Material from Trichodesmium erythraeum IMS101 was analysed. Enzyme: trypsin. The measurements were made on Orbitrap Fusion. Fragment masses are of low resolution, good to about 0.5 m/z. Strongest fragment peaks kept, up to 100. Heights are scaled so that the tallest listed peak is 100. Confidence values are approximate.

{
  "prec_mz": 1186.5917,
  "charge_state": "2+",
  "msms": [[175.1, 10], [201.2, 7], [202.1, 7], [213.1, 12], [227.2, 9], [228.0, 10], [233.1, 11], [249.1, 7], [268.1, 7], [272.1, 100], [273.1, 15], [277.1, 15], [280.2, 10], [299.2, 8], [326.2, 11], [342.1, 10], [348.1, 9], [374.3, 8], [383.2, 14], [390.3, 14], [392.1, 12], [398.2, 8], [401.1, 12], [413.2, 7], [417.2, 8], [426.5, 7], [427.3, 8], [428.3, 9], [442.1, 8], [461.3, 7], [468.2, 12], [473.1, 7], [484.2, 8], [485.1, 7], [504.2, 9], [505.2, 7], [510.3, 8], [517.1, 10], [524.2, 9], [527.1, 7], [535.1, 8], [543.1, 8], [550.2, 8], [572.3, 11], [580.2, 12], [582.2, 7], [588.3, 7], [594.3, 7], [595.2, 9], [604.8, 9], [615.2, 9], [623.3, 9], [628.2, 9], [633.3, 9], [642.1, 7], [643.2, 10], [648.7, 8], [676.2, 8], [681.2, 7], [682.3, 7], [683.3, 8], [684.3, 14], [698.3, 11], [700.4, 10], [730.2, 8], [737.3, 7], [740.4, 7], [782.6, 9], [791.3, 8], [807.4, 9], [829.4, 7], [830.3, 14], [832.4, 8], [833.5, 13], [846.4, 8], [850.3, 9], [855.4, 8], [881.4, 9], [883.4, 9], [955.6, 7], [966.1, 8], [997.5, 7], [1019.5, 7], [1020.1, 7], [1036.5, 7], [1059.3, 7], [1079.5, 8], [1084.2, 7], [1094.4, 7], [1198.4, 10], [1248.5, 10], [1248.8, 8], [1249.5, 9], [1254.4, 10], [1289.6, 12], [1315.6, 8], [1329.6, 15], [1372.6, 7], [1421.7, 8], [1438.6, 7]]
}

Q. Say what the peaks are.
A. 175.1 -> y1, 272.1 -> y2, 484.2 -> y4, 883.4 -> y8, 997.5 -> y9, 277.1 -> b2, 390.3 -> b3, 461.3 -> b4, 633.3 -> b6, 594.3 -> y5-H2O, 595.2 -> y5-NH3, 1421.7 -> y13-NH3, 615.2 -> b6-H2O, 249.1 -> a2, 504.2 -> a5, 791.3 -> a8

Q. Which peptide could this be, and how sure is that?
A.
1. M(+15.99)EIAATSVDQILSNLASQPDPR (99%)

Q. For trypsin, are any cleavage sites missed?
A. Count: 0.